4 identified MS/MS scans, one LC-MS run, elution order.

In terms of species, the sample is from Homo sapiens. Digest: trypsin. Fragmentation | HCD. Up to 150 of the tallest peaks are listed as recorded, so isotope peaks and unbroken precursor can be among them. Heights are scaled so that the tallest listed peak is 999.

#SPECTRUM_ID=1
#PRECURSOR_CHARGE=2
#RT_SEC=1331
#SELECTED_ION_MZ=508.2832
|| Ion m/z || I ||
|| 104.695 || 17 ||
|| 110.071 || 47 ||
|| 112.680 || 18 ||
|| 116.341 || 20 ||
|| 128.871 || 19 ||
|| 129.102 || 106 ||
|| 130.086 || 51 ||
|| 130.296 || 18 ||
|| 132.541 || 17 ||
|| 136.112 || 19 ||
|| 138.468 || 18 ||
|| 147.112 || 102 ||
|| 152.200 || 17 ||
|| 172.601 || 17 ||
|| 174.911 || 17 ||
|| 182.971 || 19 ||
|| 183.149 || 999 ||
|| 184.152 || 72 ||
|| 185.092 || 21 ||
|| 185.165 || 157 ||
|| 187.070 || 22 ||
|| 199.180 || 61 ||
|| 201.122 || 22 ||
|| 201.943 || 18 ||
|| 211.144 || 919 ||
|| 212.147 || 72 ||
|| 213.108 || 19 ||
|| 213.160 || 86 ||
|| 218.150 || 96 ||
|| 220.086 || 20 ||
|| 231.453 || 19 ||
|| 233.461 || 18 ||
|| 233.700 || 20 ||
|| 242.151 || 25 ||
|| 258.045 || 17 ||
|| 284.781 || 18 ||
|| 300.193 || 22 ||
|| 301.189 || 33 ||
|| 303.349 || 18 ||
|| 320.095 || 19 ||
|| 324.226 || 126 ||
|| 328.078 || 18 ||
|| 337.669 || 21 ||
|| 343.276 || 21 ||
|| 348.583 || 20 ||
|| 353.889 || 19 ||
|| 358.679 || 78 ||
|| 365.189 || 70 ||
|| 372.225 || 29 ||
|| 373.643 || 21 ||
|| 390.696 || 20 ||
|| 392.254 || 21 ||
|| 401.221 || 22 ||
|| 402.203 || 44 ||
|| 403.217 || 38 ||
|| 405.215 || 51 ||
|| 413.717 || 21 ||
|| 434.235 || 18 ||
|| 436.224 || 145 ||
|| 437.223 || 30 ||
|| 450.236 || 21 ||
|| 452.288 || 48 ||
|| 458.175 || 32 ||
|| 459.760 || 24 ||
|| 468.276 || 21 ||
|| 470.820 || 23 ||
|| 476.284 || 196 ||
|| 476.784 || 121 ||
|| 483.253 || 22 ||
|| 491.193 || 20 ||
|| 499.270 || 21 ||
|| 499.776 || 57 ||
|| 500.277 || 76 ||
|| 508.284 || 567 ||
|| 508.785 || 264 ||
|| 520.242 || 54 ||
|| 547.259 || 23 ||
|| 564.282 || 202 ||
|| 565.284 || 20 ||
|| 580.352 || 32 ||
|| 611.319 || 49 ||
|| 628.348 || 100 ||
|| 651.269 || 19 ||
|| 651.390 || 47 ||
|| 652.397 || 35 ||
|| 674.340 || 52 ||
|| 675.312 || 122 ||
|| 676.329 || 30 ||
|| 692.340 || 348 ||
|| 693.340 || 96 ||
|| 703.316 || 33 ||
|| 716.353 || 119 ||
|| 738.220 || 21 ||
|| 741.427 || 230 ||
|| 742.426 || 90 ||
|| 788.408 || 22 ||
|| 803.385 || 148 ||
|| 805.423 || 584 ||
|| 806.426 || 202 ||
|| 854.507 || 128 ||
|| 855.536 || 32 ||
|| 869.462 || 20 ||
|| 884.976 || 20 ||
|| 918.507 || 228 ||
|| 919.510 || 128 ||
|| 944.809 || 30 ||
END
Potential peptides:
  PLIQQAM(+15.99)AK, probability 99%
Monoisotopic mass: 1014.5532 Da
Mass error: -1.3 ppm
Species: Homo sapiens
Measured neutral mass: 1014.552 Da
What each peak is:
183.149: a2
211.144: b2
805.423: y7
508.284: prec²⁺
692.340: y6
508.785: prec²⁺ 13C
741.427: y7-CH4SO
918.507: y8
564.282: y5
806.426: y7 13C
476.284: prec-CH4SO²⁺
436.224: y4
854.507: y8-CH4SO
919.510: y8 13C
324.226: b3
675.312: y6-NH3
476.784: prec-CH4SO²⁺ 13C
129.102: y1-H2O
147.112: y1
693.340: y6 13C
218.150: y2
742.426: y7-CH4SO 13C
212.147: b2 13C
184.152: a2 13C
365.189: y3
499.776: prec-NH3²⁺
130.086: y1-NH3
452.288: b4
651.390: b6
403.217: y7²⁺
652.397: b6 13C
301.189: y3-CH4SO
580.352: b5
437.223: y4 13C
372.225: y4-CH4SO
242.151: IQ internal
459.760: y8²⁺
547.259: y5-NH3
201.122: y2-NH3
788.408: y7-NH3
499.270: prec-H2O²⁺
869.462: b8
565.284: y5 13C

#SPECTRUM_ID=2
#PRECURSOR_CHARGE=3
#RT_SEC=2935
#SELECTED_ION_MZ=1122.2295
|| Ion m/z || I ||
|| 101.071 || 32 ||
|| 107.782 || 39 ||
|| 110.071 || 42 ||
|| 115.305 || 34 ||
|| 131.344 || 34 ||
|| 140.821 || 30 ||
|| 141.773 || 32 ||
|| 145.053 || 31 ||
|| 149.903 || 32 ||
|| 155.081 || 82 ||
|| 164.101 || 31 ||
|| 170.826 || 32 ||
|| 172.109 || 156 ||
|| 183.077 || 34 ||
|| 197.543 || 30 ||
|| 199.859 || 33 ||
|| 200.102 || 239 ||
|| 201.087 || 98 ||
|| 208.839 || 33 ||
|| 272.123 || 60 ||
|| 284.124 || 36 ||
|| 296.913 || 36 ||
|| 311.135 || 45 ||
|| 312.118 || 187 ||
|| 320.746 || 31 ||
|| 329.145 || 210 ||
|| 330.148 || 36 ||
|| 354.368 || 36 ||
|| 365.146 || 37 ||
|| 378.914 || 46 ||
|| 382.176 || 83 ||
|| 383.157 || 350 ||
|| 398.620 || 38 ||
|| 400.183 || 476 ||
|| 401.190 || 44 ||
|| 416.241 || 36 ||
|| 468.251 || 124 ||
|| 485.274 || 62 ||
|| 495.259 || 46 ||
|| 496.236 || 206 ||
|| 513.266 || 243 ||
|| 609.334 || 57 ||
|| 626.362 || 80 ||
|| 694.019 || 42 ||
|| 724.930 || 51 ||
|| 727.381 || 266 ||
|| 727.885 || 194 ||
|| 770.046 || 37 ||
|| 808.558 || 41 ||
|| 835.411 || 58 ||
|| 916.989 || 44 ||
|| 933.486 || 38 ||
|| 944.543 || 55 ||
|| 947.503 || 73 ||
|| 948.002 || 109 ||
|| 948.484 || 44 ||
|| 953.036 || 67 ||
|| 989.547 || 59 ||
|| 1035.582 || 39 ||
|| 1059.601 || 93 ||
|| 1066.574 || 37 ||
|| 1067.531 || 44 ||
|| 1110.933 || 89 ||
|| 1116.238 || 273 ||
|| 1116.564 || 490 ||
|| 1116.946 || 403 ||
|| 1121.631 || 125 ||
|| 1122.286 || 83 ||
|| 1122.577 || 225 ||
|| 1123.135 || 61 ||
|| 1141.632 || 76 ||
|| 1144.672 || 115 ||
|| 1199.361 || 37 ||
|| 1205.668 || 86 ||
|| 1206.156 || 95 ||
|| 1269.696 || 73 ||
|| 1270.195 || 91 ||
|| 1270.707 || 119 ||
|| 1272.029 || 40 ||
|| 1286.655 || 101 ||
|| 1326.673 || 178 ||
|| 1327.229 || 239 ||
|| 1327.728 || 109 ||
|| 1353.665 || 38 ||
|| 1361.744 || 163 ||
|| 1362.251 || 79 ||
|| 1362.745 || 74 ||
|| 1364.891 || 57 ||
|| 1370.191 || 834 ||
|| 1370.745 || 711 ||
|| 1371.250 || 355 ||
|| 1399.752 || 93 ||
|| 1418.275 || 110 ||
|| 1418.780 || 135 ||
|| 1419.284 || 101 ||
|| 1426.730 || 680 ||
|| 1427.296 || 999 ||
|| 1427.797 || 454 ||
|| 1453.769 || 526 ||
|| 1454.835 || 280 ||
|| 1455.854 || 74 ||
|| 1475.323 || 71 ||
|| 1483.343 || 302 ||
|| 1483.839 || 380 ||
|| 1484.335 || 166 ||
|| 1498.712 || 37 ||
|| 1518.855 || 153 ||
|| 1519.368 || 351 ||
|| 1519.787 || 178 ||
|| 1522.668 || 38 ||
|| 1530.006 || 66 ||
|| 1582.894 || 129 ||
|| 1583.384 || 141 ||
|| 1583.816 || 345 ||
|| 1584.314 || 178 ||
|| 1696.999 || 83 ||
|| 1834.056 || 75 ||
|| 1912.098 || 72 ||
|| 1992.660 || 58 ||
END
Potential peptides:
  QAEAILSNQEYTLAHLEPPDSLEAAEAGIRK, probability 90%
Monoisotopic mass: 3363.6947 Da
Mass error: -8.3 ppm
Species: Homo sapiens
Measured neutral mass: 3363.667 Da
What each peak is:
1370.191: y25²⁺
1426.730: y26²⁺
1453.769: y14
1116.564: prec-H2O³⁺ 13C
400.183: b4
383.157: b4-NH3
1116.238: prec-H2O³⁺
727.381: y14²⁺
513.266: b5
200.102: b2
329.145: b3
496.236: b5-NH3
727.885: y14²⁺ 13C
312.118: b3-NH3
1326.673: y24²⁺
172.109: a2
201.087: AE internal
382.176: b4-H2O
626.362: b6
485.274: a5
272.123: AEA internal
835.411: b15²⁺
609.334: b6-NH3
495.259: b5-H2O
311.135: b3-H2O
916.989: y17²⁺
401.190: b4 13C
110.071: H immonium
330.148: b3 13C
183.077: b2-NH3
101.071: a1

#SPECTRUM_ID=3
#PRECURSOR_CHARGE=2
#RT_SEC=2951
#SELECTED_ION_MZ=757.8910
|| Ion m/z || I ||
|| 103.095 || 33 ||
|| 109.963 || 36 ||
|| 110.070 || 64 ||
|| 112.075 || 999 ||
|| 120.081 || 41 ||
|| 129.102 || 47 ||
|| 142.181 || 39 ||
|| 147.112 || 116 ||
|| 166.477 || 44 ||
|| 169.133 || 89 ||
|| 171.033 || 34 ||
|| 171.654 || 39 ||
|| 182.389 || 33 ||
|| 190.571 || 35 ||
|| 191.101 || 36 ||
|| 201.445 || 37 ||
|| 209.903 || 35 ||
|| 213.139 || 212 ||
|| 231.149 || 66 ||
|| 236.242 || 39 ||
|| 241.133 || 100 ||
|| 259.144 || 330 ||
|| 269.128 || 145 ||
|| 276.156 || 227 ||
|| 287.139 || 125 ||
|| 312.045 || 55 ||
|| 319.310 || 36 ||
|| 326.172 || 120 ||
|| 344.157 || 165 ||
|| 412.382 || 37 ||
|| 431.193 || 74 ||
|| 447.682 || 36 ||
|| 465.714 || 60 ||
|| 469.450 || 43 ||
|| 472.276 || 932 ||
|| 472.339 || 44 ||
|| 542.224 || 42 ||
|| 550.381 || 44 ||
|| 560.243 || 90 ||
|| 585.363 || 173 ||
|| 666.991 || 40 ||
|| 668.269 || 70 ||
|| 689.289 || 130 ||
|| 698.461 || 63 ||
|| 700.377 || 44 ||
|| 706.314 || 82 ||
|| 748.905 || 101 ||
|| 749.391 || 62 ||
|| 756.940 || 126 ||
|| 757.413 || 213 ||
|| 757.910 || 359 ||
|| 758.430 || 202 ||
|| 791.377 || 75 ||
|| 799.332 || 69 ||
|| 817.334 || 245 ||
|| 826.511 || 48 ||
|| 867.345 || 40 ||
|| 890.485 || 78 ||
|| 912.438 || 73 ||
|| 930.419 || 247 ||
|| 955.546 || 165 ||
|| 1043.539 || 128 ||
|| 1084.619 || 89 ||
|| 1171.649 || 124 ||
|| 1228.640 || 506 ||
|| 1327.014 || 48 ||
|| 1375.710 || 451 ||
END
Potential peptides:
  (+42.01)-PFGSEEQLLPVEK, probability 99%
Monoisotopic mass: 1513.7664 Da
Mass error: +0.7 ppm
Species: Homo sapiens
Measured neutral mass: 1513.767 Da
What each peak is:
112.075: a1
472.276: y4
1228.640: y11
1375.710: y12
259.144: a2
930.419: b8
817.334: b7
276.156: y2
585.363: y5
344.157: b3
955.546: y8
269.128: b2-H2O
287.139: b2
326.172: PVE internal
147.112: y1
560.243: b5
431.193: b4
799.332: b7-H2O
826.511: y7
129.102: y1-H2O
542.224: b5-H2O
120.081: F immonium

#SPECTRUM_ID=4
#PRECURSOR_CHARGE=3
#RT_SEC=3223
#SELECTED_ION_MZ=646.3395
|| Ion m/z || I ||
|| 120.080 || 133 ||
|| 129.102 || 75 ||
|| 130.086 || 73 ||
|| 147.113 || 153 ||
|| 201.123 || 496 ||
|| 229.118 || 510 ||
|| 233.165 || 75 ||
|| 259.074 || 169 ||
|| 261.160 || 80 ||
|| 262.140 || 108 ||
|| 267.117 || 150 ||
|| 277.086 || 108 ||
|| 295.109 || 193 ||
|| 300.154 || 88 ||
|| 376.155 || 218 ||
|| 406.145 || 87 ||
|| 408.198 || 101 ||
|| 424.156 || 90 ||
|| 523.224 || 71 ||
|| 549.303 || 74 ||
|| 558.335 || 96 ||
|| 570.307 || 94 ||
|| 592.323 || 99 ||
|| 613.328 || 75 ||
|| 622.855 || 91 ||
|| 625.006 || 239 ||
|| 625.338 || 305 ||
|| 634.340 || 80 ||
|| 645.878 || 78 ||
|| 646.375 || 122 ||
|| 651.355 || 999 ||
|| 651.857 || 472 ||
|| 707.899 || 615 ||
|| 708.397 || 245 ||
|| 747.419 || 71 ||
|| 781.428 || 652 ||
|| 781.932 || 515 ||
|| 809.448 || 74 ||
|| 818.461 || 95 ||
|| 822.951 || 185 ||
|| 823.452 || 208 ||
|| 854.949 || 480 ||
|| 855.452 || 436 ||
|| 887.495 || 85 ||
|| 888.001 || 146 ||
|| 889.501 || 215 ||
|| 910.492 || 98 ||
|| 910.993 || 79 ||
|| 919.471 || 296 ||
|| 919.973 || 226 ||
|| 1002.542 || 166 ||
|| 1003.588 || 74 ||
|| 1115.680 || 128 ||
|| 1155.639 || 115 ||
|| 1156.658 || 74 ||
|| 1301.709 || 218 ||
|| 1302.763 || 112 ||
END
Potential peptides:
  VEM(+15.99)FLGELLAARESLDK, probability 99%
Monoisotopic mass: 1935.9976 Da
Mass error: -0.5 ppm
Species: Homo sapiens
Measured neutral mass: 1935.997 Da
What each peak is:
651.355: y12²⁺
781.428: y14²⁺
707.899: y13²⁺
781.932: y14²⁺ 13C
229.118: b2
201.123: a2
854.949: y15²⁺
651.857: y12²⁺ 13C
855.452: y15²⁺ 13C
625.338: prec-CH4SO³⁺ 13C
919.471: y16²⁺
708.397: y13²⁺ 13C
625.006: prec-CH4SO³⁺
919.973: y16²⁺ 13C
1301.709: y12
376.155: b3
823.452: y15-CH4SO²⁺ 13C
295.109: M(+15.99)F internal
822.951: y15-CH4SO²⁺
259.074: EM(+15.99)-H2O internal
1002.542: y9
147.113: y1
267.117: M(+15.99)F-CO internal
120.080: F immonium
262.140: y2
277.086: EM(+15.99) internal
408.198: M(+15.99)FL internal
558.335: y10²⁺
570.307: y15³⁺
622.855: y11²⁺
424.156: EM(+15.99)F internal
300.154: LGE internal
406.145: EM(+15.99)F-H2O internal
261.160: FL internal
233.165: FL-CO internal
129.102: y1-H2O
130.086: y1-NH3
523.224: b4